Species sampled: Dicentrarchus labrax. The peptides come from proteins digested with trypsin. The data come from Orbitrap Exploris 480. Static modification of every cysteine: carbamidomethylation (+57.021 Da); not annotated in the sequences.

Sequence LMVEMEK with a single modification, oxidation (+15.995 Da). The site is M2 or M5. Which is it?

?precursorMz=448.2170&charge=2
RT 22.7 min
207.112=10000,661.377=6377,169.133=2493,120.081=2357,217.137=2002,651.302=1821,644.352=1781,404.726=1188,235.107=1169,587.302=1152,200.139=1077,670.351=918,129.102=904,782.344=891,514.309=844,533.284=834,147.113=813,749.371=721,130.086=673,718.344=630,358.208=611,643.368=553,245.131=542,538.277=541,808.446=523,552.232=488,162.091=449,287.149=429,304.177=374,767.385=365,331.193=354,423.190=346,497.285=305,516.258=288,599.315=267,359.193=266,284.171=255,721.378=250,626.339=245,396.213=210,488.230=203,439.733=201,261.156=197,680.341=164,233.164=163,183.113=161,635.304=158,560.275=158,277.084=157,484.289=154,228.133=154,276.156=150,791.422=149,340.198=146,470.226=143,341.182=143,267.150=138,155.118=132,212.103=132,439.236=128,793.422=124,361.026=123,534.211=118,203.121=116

The modification must be on M5, not on M2, to fit b2 at 245.131, y4 at 552.232 and y5 at 651.302. So it is M5: LMVEM(+15.99)EK.

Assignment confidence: 99%
Assignments: 129.102 y1-H2O | 130.086 y1-NH3 | 147.113 y1 | 217.137 a2 | 245.131 b2 | 276.156 y2 | 359.193 y3-CH4SO | 423.190 y3 | 552.232 y4 | 587.302 y5-CH4SO | 651.302 y5 | 718.344 y6-CH4SO | 782.344 y6
Looks chimeric with: SFFRPNK [z=2] - 235.107 b2 | 261.156 y2 | 358.208 y3 | 514.309 y4 | 538.277 b4 | 661.377 y5 | 749.371 b6 | 808.446 y6